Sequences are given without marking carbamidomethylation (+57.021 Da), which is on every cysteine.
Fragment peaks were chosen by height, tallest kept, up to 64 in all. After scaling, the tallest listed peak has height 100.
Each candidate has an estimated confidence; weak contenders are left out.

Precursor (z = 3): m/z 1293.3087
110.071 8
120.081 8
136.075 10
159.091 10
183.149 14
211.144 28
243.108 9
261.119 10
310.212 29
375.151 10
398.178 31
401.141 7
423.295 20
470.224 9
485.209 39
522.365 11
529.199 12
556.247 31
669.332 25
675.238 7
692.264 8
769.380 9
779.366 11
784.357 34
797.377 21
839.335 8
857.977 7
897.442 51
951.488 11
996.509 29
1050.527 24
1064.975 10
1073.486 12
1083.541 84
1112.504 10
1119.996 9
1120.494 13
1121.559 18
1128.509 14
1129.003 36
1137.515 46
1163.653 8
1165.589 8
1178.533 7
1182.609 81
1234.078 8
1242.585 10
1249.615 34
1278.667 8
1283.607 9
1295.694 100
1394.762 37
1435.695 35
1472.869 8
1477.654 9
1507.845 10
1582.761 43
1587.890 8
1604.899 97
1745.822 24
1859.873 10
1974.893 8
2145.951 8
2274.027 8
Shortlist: {"TGDTIATHPGVAQWFYNDGNQPLVIVSVLDLASHQN": "confident, 99%"}
Calculated monoisotopic mass: 3876.9071 Da
Backbone bonds with an ion: 25 of 35
Neutral mass: 3876.904 Da
Termini: one end was not made by the enzyme
Annotated peaks:
H immonium: 110.071
F immonium: 120.081
Y immonium: 136.075
W immonium: 159.091
int PL-28: 183.149
int PL: 211.144
y_4^2: 243.108
y_2: 261.119
int PLV: 310.212
b_4: 375.151
y_3: 398.178
int NDGN: 401.141
int PLVI: 423.295
b_5-18: 470.224
y_4: 485.209
int PLVIV: 522.365
y_5: 556.247
y_6: 669.332
a_8: 769.380
b_8-18: 779.366
y_7: 784.357
b_8: 797.377
y_16-18^2: 857.977
y_8: 897.442
y_9: 996.509
b_11: 1050.527
b_20-17^2: 1064.975
b_20^2: 1073.486
y_10: 1083.541
b_12: 1121.559
b_21-18^2: 1128.509
b_21-17^2: 1129.003
b_21^2: 1137.515
y_11-17: 1165.589
y_11: 1182.609
b_23-17^2: 1234.078
b_23^2: 1242.585
b_13: 1249.615
y_12-17: 1278.667
b_24-17^2: 1283.607
y_12: 1295.694
y_13: 1394.762
b_14: 1435.695
y_14: 1507.845
b_15: 1582.761
y_15: 1604.899
b_16: 1745.822
b_17: 1859.873
b_18: 1974.893
b_20: 2145.951
b_21: 2274.027

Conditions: Sample conditions: organism: Brassica napus; material: rapeseed protein isolate; extract: alkaline extraction, acid precipitation, soluble at pH 7.2, ultrafiltration 3 kDa. Enzyme: trypsin. Spectra from Orbitrap Exploris 480, fragmentation method HCD.